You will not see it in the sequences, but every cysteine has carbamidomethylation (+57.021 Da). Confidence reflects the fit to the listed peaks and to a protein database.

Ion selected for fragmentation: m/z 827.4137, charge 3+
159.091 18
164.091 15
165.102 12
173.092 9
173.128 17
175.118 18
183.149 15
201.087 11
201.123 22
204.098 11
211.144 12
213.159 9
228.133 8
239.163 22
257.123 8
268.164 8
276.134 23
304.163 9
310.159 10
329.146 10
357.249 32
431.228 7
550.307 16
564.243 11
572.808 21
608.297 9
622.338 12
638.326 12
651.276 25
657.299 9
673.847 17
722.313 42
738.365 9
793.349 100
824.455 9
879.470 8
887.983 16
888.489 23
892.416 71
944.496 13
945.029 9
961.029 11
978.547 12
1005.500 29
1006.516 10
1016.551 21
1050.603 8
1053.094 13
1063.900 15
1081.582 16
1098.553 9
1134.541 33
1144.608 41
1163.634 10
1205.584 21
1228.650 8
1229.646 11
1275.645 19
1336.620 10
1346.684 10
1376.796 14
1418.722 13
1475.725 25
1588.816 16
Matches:
- SIVLRGFDQQMAELVAASMEER	99%
Formula: C105H174N30O35S2
Calculated monoisotopic mass: 2479.2199 Da
Precursor mass error: -0.3 ppm
Bonds covered: 14 of 21
Protein match: Thioredoxin reductase 1, mitochondrial (Trxr1, P91938)
Position in protein: 324-345
Protein's organism: Drosophila melanogaster
Measured neutral mass: 2479.219 Da
What each peak is:
793.35  y7
892.42  y8
722.31  y6
1144.61  b10
1134.54  y10
1005.50  y9
1475.73  b13
651.28  y5
888.49  b8
201.12  b2
572.81  b10++
1205.58  y11
1016.55  b9
1275.65  b11
175.12  y1
673.85  b12++
173.13  a2
1588.82  b14
638.33  b11++
201.09  internal AE
564.24  y4
1336.62  y12
1346.68  b12
173.09  internal AE-CO
304.16  y2
213.16  internal IV
738.37  b13++
257.12  internal QQ

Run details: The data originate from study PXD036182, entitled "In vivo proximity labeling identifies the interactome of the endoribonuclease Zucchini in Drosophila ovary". Taxon: Drosophila melanogaster. Experimental condition: material: ovary; extract: streptavidin-enriched biotinylated peptides. The proteins had been digested by trypsin. MS2 spectra: HCD, acquired on Orbitrap Eclipse.